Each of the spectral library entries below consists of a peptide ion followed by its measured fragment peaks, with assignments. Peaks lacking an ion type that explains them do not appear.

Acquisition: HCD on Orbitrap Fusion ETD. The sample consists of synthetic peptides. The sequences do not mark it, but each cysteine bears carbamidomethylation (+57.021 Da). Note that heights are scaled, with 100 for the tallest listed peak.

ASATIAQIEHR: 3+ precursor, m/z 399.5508
m/z 101.07 (I=6.0) Imm-Q;
m/z 110.07 (I=2.8) Imm-H;
m/z 131.08 (I=34.7) a2;
m/z 141.07 (I=7.8) b2-18;
m/z 145.10 (I=6.6) internal AT-28;
m/z 157.13 (I=2.4) internal IA-28;
m/z 159.08 (I=28.1) b2;
m/z 173.09 (I=6.4) internal AT;
m/z 175.12 (I=19.3) y1;
m/z 185.13 (I=2.0) internal IA;
m/z 187.14 (I=40.6) internal TI-28;
m/z 197.13 (I=7.9) internal TI-18;
m/z 200.10 (I=8.8) internal AQ;
m/z 212.10 (I=7.8) b3-18;
m/z 215.14 (I=11.9) internal TI;
m/z 242.11 (I=10.1) internal SAT-18;
m/z 260.12 (I=10.8) internal SAT;
m/z 268.16 (I=15.5) internal ATI-18;
m/z 286.17 (I=5.8) internal ATI;
m/z 312.18 (I=32.5) y2;
m/z 313.15 (I=2.7) b4-18;
m/z 332.68 (I=7.8) y5-18^2+;
m/z 333.17 (I=9.7) y5-17^2+;
m/z 341.68 (I=4.8) y5^2+;
m/z 357.21 (I=2.0) internal ATIA;
m/z 377.20 (I=18.4) y6^2+;
m/z 433.75 (I=9.7) y7^2+;
m/z 441.22 (I=23.9) y3;
m/z 484.27 (I=10.0) y8^2+;
m/z 510.79 (I=2.1) y9-18^2+;
m/z 519.79 (I=5.2) y9^2+;
m/z 554.30 (I=43.6) y4;
m/z 563.30 (I=1.9) y10^2+;
m/z 664.35 (I=2.5) y5-18;
m/z 665.34 (I=8.9) y5-17;
m/z 682.36 (I=39.5) y5;
m/z 736.37 (I=7.8) y6-17;
m/z 753.40 (I=100.0) y6;
m/z 866.48 (I=18.1) y7;
m/z 967.53 (I=5.0) y8
Estimated confidence: confident

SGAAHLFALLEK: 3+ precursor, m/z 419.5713
m/z 102.05 (I=8.9) Imm-E;
m/z 110.07 (I=59.6) Imm-H;
m/z 117.07 (I=42.2) a2;
m/z 120.08 (I=100.0) Imm-F;
m/z 129.10 (I=60.2) y1-18;
m/z 130.09 (I=47.2) y1-17;
m/z 145.06 (I=53.3) b2;
m/z 147.11 (I=85.2) y1;
m/z 209.10 (I=29.3) internal AH;
m/z 215.14 (I=8.4) internal LE-28;
m/z 219.11 (I=9.9) internal FA;
m/z 223.15 (I=8.0) internal HL-28;
m/z 233.16 (I=9.9) internal LF-28;
m/z 243.13 (I=9.5) internal LE;
m/z 251.15 (I=10.9) internal HL;
m/z 258.14 (I=59.9) y2-18;
m/z 261.16 (I=45.4) internal LF;
m/z 276.15 (I=60.4) y2;
m/z 280.14 (I=29.3) internal AAH;
m/z 298.21 (I=8.4) internal ALL;
m/z 322.19 (I=20.2) internal AHL;
m/z 332.20 (I=19.9) internal LFA;
m/z 337.16 (I=29.2) internal GAAH;
m/z 389.24 (I=55.2) y3;
m/z 396.20 (I=7.7) a5;
m/z 424.20 (I=28.9) b5;
m/z 445.28 (I=8.0) internal LFAL;
m/z 485.79 (I=69.8) y8^2+;
m/z 502.32 (I=29.9) y4;
m/z 521.31 (I=26.8) y9^2+;
m/z 537.27 (I=18.6) b6;
m/z 556.83 (I=27.7) y10^2+;
m/z 573.36 (I=37.6) y5;
m/z 585.34 (I=78.6) y11^2+;
m/z 684.34 (I=11.5) b7;
m/z 720.43 (I=61.5) y6;
m/z 721.44 (I=19.3) y6 M+1;
m/z 755.39 (I=20.1) b8;
m/z 833.51 (I=54.1) y7;
m/z 868.46 (I=8.8) b9
Estimated confidence: confident